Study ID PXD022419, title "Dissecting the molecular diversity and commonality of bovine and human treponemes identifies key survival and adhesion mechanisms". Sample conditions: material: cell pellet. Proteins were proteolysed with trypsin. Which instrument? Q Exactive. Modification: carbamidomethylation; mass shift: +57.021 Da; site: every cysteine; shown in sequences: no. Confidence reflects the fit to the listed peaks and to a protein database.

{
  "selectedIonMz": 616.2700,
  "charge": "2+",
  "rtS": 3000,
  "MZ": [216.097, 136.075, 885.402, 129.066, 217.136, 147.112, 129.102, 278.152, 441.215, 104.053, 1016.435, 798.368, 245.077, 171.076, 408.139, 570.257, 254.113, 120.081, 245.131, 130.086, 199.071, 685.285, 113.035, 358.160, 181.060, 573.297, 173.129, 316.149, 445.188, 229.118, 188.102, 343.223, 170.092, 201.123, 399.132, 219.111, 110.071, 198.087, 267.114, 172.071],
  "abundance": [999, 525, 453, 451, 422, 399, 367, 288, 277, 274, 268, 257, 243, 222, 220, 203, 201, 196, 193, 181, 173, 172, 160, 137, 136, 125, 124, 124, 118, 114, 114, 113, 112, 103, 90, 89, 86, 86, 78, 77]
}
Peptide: TNMSLDEYMK
Conf.: 99%
Modifications: none | Theoretical neutral mass: 1230.5261 Da | Share of listed intensity explained: 69% | Cleavages seen: 8 of 9 | Order not shown by the fragments: T1-N2
Peak assignments: 104.053: imm(M); 129.102: y1-H2O; 130.086: y1-NH3; 136.075: imm(Y); 147.112: y1; 173.129: internal SL-CO; 188.102: a2; 198.087: b2-H2O; 199.071: b2-NH3; 201.123: internal SL; 216.097: b2; 229.118: internal LD; 245.077: internal DE; 278.152: y2; 316.149: internal SLD; 358.160: internal LDE; 408.139: internal DEY; 441.215: y3; 445.188: internal SLDE; 570.257: y4; 685.285: y5; 798.368: y6; 885.402: y7; 1016.435: y8